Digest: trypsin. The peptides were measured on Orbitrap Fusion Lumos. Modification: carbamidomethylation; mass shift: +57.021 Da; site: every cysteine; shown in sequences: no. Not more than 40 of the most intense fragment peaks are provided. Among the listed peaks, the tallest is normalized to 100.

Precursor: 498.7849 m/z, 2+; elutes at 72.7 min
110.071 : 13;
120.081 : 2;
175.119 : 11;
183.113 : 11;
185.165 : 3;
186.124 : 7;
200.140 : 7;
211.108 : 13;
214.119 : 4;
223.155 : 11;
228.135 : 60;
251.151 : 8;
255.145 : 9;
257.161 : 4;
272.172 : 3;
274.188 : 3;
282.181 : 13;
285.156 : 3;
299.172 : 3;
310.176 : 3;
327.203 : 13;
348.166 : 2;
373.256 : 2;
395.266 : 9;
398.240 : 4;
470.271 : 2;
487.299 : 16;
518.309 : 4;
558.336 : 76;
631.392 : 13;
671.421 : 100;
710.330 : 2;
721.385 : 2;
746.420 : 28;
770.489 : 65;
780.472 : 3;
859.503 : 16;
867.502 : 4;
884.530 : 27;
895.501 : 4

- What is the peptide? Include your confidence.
  HLDLFVPR
Probability correct: 99%
Runners-up: -

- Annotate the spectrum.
  imm(H) 110.071; imm(F) 120.081; y1 175.119; a2 223.155; b2 251.151; y2-NH3 255.145; y2 272.172; b3-H2O 348.166; y4 518.309; y5 631.392; y6 746.420; y7 859.503
Likely also present: LNVLANVVR (2+, m/z 499.31): b2 228.135; y2 274.188; b3 327.203; y3 373.256; y4 487.299; y5 558.336; y6 671.421; y7 770.489; y8 884.530